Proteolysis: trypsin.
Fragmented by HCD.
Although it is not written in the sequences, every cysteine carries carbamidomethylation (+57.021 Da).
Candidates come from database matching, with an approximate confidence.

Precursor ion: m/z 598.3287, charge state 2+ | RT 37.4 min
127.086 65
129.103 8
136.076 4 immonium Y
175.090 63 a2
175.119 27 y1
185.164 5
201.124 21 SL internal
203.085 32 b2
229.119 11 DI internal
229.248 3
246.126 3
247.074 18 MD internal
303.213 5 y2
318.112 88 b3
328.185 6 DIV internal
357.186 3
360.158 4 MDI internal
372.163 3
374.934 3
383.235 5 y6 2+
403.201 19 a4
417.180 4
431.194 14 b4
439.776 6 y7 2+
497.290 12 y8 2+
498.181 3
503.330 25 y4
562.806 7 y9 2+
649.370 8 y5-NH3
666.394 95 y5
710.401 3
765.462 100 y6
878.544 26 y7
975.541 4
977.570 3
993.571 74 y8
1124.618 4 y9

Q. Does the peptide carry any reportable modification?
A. No modification to report.

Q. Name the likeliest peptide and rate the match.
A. AMDIVYSLKR
Match confidence: 99%

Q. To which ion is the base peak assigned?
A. The m/z 765.462 peak is y6, meaning the last 6 residues (VYSLKR), charge 1+.

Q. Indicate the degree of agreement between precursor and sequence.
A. Computed m/z 598.3288, giving -0.2 ppm error.